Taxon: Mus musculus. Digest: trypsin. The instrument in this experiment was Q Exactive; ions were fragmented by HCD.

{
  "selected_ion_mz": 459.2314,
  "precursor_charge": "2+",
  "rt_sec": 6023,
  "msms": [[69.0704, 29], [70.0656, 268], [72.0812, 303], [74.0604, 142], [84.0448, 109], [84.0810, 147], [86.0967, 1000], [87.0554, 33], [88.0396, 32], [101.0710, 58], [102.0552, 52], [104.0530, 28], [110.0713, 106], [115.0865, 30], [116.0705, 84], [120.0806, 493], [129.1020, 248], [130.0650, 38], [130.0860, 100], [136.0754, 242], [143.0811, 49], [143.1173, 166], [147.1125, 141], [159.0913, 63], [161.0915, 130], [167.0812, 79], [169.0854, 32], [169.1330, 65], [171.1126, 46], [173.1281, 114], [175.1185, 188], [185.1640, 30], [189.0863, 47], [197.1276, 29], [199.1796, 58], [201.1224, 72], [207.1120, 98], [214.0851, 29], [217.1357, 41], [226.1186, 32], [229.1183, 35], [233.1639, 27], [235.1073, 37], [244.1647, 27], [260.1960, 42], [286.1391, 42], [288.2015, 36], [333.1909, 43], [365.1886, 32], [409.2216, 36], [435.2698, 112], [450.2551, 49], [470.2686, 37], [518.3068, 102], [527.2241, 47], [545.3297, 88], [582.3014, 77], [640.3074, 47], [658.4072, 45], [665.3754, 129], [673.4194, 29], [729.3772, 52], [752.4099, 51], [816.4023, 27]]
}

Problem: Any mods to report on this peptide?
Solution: Yes. On the peptide: oxidation on M4.

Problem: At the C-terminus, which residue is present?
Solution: Arginine (R).

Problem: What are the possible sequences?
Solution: TSFM(+15.99)FLR
Conf.: fairly high
Competing matches: nothing close

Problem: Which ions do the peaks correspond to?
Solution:
74.0604	a(1)
86.0967	imm. L/I
104.0530	imm. M
120.0806	imm. F
161.0915	a(2)
175.1185	y(1)
189.0863	b(2)
288.2015	y(2)
333.1909	y(5)-CH4SO^2
365.1886	y(5)^2
435.2698	y(3)
518.3068	y(4)-CH4SO
582.3014	y(4)
665.3754	y(5)-CH4SO
729.3772	y(5)
752.4099	y(6)-CH4SO
816.4023	y(6)

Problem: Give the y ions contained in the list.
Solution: y1, y2, y3, y4, y5 and y6.